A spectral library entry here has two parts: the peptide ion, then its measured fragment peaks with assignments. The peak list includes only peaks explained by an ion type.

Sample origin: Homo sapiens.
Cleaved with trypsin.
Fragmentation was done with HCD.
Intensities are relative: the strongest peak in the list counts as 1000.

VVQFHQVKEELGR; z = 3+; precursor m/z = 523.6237
```text
171.149   1000 a2
175.119   268 y1
199.144   202 b2
228.134   130 int(VQ)
232.140   123 y2
257.139   111 int(FH-CO)
266.124   194 int(HQ)
285.134   276 int(FH)
345.223   236 y3
413.192   354 int(QFH)
470.762   83 y8-H2O++
471.255   104 y8-NH3++
474.266   270 b4
548.297   715 b9++
603.308   468 y5
621.832   370 y10++
676.855   462 y11-H2O++
677.350   645 y11-NH3++
685.860   171 y11++
731.403   525 y6
735.395   224 y12++
830.471   625 y7
941.504   175 y8-NH3
958.529   634 y8
1095.588   327 b9
```
P(correct): 99%